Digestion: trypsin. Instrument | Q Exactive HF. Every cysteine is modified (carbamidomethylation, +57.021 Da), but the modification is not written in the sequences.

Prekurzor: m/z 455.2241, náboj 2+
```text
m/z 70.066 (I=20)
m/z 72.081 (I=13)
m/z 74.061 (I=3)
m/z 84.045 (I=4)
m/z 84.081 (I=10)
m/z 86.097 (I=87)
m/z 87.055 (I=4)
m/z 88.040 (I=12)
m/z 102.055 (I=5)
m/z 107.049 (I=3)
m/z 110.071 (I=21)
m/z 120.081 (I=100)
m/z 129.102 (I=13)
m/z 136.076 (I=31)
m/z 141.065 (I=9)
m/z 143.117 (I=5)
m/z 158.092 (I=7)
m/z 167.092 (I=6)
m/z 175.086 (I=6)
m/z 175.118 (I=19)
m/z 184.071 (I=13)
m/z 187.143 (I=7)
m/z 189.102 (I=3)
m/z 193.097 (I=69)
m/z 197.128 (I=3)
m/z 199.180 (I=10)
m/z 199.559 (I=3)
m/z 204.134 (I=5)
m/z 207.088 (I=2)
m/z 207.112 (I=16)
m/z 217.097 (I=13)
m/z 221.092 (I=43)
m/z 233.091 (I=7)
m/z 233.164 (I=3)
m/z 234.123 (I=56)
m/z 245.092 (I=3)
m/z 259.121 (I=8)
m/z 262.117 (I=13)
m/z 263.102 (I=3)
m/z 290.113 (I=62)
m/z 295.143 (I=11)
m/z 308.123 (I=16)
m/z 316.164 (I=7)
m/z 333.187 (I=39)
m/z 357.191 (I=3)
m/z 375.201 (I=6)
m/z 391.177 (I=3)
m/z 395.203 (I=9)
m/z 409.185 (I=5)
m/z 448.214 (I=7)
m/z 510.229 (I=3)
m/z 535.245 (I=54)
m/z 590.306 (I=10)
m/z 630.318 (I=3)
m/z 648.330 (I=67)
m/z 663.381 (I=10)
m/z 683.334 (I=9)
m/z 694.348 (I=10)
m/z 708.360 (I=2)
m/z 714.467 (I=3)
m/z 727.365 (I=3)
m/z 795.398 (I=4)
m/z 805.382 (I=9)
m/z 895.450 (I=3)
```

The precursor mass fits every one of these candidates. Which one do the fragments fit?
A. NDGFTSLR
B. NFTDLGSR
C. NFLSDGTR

C
b and y ions matched to peaks: 2 for A, 4 for B and 8 for C.

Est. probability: 99%
Annotation: 120.08 -> F immonium; 86.10 -> L/I immonium; 648.33 -> y6; 234.12 -> a2; 535.25 -> y5; 333.19 -> y3; 175.12 -> y1; 262.12 -> b2; 88.04 -> D immonium; 259.12 -> y5-H2O(2+); 158.09 -> y1-NH3; 448.21 -> y4; 316.16 -> y3-NH3; 375.20 -> b3; 795.40 -> y7; 87.06 -> a1; 357.19 -> b3-H2O; 245.09 -> b2-NH3; 74.06 -> T immonium; 630.32 -> y6-H2O